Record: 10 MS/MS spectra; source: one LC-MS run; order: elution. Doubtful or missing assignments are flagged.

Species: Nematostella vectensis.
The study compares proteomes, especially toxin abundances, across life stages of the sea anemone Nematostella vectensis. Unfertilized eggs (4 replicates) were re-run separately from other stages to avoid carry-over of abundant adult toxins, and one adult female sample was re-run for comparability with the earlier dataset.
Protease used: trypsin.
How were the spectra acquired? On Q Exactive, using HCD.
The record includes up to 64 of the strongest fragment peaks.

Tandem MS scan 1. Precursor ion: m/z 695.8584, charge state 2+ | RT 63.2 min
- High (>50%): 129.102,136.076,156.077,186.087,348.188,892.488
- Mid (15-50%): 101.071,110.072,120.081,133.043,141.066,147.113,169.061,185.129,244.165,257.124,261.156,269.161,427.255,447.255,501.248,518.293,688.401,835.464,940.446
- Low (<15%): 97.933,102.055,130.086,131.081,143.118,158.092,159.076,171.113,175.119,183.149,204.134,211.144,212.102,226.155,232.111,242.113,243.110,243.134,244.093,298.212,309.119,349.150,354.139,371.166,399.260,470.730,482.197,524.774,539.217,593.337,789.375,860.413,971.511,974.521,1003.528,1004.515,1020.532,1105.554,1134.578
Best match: ANANQGFGIAVSGGK
Estimated confidence: 99%
Assigned peaks: y1 = 147.113 | y2 = 204.134 | y3 = 261.156 | y4 = 348.188 | y5 = 447.255 | y6 = 518.293 | y8 = 688.401 | y9 = 835.464 | y10 = 892.488 | y12 = 1134.578 | b2 = 186.087 | b3 = 257.124 | b4 = 371.166 | y1-H2O = 129.102 | y1-NH3 = 130.086 | y11-NH3 = 1003.528 | b2-NH3 = 169.061 | b4-NH3 = 354.139 | b5-NH3 = 482.197 | b6-NH3 = 539.217 | a2 = 158.092 | int(GI-CO) = 143.118 | int(GI) = 171.113 | int(IA) = 185.129 | int(NQ) = 243.110 | Imm-Q = 101.071 | Imm-F = 120.081

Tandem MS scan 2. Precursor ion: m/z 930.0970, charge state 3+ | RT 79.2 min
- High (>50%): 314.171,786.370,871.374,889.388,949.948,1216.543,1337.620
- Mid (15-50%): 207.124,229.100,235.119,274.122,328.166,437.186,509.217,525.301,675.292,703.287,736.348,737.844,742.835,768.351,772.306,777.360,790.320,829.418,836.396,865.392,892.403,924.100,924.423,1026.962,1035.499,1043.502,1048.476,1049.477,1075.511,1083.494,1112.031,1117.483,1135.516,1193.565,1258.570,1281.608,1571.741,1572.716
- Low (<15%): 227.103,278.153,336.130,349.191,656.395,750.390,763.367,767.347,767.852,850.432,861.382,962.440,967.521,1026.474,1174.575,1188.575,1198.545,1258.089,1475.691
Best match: IC[Carbamidomethyl]YEHSVPMVPHGSGTGLEGGIC[Carbamidomethyl]AMK at M+1
Estimated confidence: 99%
Assigned peaks: y2 = 278.153 | y3 = 349.191 | y4 = 509.217 | y7 = 736.348 | y8 = 865.392 | y10 = 1035.499 | y12 = 1193.565 | y14 = 1337.620 | y15++ = 737.844 | y16 = 1571.741 | y16++ = 786.370 | y19++ = 949.948 | b2 = 274.122 | b3 = 437.186 | b5 = 703.287 | b6 = 790.320 | b7 = 889.388 | b9 = 1117.483 | b10 = 1216.543 | b19++ = 1026.474 | b21++ = 1083.494 | y16-H2O++ = 777.360 | b6-H2O = 772.306 | b7-H2O = 871.374 | b10-H2O = 1198.545 | a5 = 675.292 | int(PH-CO) = 207.124 | int(PM) = 229.100 | int(PH) = 235.119

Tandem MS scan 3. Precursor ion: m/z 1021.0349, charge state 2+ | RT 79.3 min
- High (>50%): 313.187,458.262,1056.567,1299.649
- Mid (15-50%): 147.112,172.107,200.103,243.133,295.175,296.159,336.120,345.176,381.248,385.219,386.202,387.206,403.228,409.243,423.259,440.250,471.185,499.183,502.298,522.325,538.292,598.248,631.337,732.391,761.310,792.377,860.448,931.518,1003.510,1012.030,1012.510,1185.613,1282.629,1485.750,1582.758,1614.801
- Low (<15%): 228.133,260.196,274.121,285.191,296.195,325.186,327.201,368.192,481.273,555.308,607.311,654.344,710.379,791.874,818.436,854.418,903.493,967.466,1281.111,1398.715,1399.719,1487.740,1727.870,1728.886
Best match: QALLESVNEPVQTEVQQK at M+1
Estimated confidence: 99%
Assigned peaks: y1 = 147.112 | y3 = 403.228 | y4 = 502.298 | y5 = 631.337 | y6 = 732.391 | y7 = 860.448 | y9 = 1056.567 | y10 = 1185.613 | y11 = 1299.649 | y12 = 1398.715 | y13 = 1485.750 | y14 = 1614.801 | y15 = 1727.870 | b2 = 200.103 | b3 = 313.187 | b5 = 555.308 | y3-H2O = 385.219 | y3-NH3 = 386.202 | y11-NH3 = 1282.629 | b3-H2O = 295.175 | b3-NH3 = 296.159 | b4-NH3 = 409.243 | b5-NH3 = 538.292 | b9-NH3 = 967.466 | a2 = 172.107 | a3 = 285.191 | prec-NH3++ = 1012.030 | int(VQ) = 228.133 | int(LE) = 243.133 | int(PVQ) = 325.186 | int(PVQTEV) = 654.344 | y12 M+1 = 1399.719 | y15 M+1 = 1728.886

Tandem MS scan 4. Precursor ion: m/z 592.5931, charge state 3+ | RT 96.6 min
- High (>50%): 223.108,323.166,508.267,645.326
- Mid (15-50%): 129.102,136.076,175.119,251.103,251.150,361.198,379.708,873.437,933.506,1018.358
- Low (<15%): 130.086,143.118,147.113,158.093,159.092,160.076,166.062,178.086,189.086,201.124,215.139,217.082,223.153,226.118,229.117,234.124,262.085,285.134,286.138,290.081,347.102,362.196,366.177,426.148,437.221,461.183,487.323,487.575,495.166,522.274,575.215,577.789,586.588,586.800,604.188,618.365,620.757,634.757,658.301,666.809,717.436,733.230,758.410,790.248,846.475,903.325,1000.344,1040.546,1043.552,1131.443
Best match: C[Pyro-carbamidomethyl]GDKC[Carbamidomethyl]EGLDLHFWR
Estimated confidence: 70%
Assigned peaks: y1 = 175.119 | y2 = 361.198 | y3 = 508.267 | y4 = 645.326 | y4++ = 323.166 | y5 = 758.410 | y5++ = 379.708 | y6 = 873.437 | y6++ = 437.221 | y8 = 1043.552 | y8++ = 522.274 | y9++ = 586.800 | y10++ = 666.809 | y11+++ = 487.575 | b5 = 604.188 | b6 = 733.230 | b7 = 790.248 | b8 = 903.325 | b9 = 1018.358 | b10 = 1131.443 | b11++ = 634.757 | y1-NH3 = 158.093 | y9-H2O++ = 577.789 | y10-NH3++ = 658.301 | b4-H2O = 426.148 | b9-H2O = 1000.344 | prec-H2O+++ = 586.588 | int(LD-CO) = 201.124 | int(LH-CO) = 223.153 | int(LD) = 229.117 | int(LH) = 251.150 | int(C[Carbamidomethyl]E-CO) = 262.085 | int(HF) = 285.134 | int(GLD) = 286.138 | int(C[Carbamidomethyl]E) = 290.081 | int(C[Carbamidomethyl]EG) = 347.102 | int(DLH) = 366.177 | int(GDKC[Carbamidomethyl]) = 461.183 | Imm-W = 159.092

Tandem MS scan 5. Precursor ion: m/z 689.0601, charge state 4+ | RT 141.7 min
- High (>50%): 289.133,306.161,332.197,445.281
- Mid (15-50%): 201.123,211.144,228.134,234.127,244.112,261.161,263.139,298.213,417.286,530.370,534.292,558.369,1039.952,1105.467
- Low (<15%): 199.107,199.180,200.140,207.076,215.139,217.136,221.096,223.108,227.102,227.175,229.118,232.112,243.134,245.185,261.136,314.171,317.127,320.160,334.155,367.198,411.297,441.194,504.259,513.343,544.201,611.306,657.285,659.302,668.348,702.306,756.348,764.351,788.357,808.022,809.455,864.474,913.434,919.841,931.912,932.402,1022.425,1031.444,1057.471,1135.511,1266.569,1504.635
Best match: WFPLMSETWATHMIEEMEHYGK
Estimated confidence: 99%
Assigned peaks: y3 = 367.198 | y4 = 504.259 | y6 = 764.351 | y8 = 1022.425 | y9 = 1135.511 | y10 = 1266.569 | y11++ = 702.306 | y12 = 1504.635 | y13++ = 788.357 | y15++ = 931.912 | y17++ = 1039.952 | y18++ = 1105.467 | b2 = 334.155 | y17-NH3++ = 1031.444 | a2 = 306.161 | int(ATHM) = 441.194

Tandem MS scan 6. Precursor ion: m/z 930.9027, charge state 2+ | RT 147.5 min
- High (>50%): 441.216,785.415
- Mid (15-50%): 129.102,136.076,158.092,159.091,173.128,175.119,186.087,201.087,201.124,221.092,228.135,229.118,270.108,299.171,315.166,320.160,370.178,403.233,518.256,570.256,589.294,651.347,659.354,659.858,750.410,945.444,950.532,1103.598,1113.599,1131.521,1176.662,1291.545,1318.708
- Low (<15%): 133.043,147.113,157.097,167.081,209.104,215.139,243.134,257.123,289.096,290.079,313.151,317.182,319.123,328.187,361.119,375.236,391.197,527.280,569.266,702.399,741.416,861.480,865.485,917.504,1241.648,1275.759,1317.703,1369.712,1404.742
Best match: C[Pyro-carbamidomethyl]LIAEC[Carbamidomethyl]WC[Carbamidomethyl]PVADLDR
Estimated confidence: 70%
Assigned peaks: y1 = 175.119 | y3 = 403.233 | y4 = 518.256 | y5 = 589.294 | y7 = 785.415 | y8 = 945.444 | y9 = 1131.521 | y10 = 1291.545 | b3 = 370.178 | b4 = 441.216 | b5 = 570.256 | y1-NH3 = 158.092 | int(AEC[Carbamidomethyl]) = 361.119 | Imm-C(cam) = 133.043 | Imm-W = 159.091

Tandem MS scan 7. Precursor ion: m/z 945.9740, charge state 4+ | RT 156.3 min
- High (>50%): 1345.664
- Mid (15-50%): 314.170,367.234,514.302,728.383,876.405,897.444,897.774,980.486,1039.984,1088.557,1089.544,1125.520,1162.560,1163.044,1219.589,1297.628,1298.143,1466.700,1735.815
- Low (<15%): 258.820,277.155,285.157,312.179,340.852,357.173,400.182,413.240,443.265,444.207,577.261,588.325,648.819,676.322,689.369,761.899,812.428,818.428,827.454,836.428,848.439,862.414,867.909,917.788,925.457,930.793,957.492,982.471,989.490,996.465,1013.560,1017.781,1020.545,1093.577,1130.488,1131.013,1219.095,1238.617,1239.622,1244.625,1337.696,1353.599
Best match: YIDQGVAELVPGVLFVDEVHMLDIEC[Carbamidomethyl]FTYLHR at M+3
Estimated confidence: 99%
Assigned peaks: y2 = 312.179 | y4 = 588.325 | y5 = 689.369 | y6 = 836.428 | y7 = 996.465 | y8 = 1125.520 | y9 = 1238.617 | y10 = 1353.599 | y11 = 1466.700 | y13++ = 867.909 | y18++ = 1162.560 | y19++ = 1219.095 | y22++ = 1345.664 | y22+++ = 897.444 | b2 = 277.155 | b5 = 577.261 | b6 = 676.322 | b8 = 876.405 | b9 = 989.490 | b10 = 1088.557 | y6-H2O = 818.428 | int(QGV) = 285.157 | int(AEL) = 314.170 | int(LVPG) = 367.234 | int(DQGV) = 400.182 | int(VAEL) = 413.240 | int(PGVLF) = 514.302 | y22+++ M+1 = 897.774 | y19++ M+1 = 1219.589 | y9 M+1 = 1239.622

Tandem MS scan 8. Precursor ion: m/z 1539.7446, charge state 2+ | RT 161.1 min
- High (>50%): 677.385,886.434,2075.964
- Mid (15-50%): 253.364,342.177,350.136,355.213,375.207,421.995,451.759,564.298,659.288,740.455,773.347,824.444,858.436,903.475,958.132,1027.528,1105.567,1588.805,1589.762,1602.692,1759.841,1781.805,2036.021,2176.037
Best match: YDALVNNIVSTDMDFNQLEAFLTSQTK at M+1
Estimated confidence: 60%
Assigned peaks: y5 = 564.298 | y6 = 677.385 | y18 = 2075.964 | b3 = 350.136 | b7-NH3 = 773.347 | b8-NH3 = 886.434 | int(NNI) = 342.177

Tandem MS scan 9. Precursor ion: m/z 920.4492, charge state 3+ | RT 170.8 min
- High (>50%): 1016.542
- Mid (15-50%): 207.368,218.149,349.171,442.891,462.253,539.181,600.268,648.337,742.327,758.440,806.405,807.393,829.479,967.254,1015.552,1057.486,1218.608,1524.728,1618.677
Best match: ADDVQAVTQELLADASDPLSAWLDSK at M+1
Estimated confidence: 85%
Assigned peaks: y3 = 349.171 | y4 = 462.253 | y5 = 648.337 | y7 = 806.405 | y9 = 1016.542 | y11 = 1218.608 | b6 = 600.268 | b10 = 1057.486

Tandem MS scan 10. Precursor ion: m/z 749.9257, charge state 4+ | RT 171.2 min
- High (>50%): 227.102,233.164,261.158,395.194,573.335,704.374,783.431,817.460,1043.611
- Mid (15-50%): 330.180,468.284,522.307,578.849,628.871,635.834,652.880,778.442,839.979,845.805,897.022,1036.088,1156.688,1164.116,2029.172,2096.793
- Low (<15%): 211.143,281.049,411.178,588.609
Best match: SVLLTLTVLESC[Carbamidomethyl]IKNC[Carbamidomethyl]GHRFHVLVAK at M+2
Estimated confidence: 55%
Close rivals: TGLTLVSNVIKEALDLPEVSVLMGANLAK at M+1, probability 15%
Different peptides fit this precursor.
Assigned peaks under the best match: y13++ = 783.431 | y14++ = 839.979 | b11 = 1156.688